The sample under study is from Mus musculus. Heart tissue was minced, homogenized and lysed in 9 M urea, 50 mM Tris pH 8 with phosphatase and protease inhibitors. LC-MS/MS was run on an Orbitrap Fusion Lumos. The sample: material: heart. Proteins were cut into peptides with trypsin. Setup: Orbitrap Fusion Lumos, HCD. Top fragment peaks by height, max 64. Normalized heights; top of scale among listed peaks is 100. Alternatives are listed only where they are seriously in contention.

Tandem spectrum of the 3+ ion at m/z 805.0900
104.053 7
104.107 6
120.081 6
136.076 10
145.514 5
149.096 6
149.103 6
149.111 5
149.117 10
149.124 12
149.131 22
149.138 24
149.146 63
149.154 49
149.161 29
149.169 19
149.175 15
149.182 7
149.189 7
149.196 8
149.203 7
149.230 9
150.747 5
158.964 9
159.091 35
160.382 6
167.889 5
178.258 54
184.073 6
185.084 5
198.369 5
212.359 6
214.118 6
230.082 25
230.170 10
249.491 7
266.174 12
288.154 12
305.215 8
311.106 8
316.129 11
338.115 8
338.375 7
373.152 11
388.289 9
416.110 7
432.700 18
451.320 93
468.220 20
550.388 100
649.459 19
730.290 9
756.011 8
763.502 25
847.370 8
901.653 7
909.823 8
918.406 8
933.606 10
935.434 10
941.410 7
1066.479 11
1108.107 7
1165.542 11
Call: YM[Oxidation]NSGPVVAMVWEGLNVVK[TMTpro] (confident, 98%)
PTMs: oxidation on M2 and a TMTpro tag on K19; Molecular formula: C103[13C]7H174N24[15N]2O30S2; Calculated mass: 2412.2506 Da; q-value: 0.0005; Order taken from the database: Y1-M2, N3-A9, W12-E13, G14-L15
Ions assigned: imm M 104.053; imm Y 136.076; imm W 159.091; cleaved tag 305.215; b2+ 311.106; int(WEG) 373.152; y1+ 451.320; y2+ 550.388; y3+ 649.459; y4+ 763.502; b8-NH3+ 847.370; b9-NH3+ 918.406; y6+ 933.606; b9+ 935.434; b10+ 1066.479; b11+ 1165.542